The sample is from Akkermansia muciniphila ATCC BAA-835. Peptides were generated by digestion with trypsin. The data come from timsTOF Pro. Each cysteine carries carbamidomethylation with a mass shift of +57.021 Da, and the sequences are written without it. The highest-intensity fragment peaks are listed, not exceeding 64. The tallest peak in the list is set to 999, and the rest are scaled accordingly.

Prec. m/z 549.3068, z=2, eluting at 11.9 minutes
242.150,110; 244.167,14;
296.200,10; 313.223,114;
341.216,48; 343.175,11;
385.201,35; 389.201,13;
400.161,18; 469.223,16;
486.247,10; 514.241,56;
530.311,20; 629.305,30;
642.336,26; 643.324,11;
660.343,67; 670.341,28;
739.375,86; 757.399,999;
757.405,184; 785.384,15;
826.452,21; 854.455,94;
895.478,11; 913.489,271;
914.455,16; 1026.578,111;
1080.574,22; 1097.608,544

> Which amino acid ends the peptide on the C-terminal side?
Lysine, written K.

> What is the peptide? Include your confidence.
ALGVPMREPK
Probability correct: 99%

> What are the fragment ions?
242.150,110 [b3]; 244.167,14 [y2];
296.200,10 [unknown]; 313.223,114 [a4];
341.216,48 [b4]; 343.175,11 [unknown];
385.201,35 [internal PMR]; 389.201,13 [unknown];
400.161,18 [unknown]; 469.223,16 [unknown];
486.247,10 [unknown]; 514.241,56 [internal PMRE];
530.311,20 [unknown]; 629.305,30 [unknown];
642.336,26 [y5-H2O]; 643.324,11 [y5-NH3];
660.343,67 [y5]; 670.341,28 [unknown];
739.375,86 [unknown]; 757.399,999 [unknown];
757.405,184 [y6]; 785.384,15 [unknown];
826.452,21 [unknown]; 854.455,94 [b8];
895.478,11 [y8-H2O]; 913.489,271 [y8];
914.455,16 [unknown]; 1026.578,111 [y9];
1080.574,22 [unknown]; 1097.608,544 [p]

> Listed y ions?
y2, y5, y6, y8 and y9.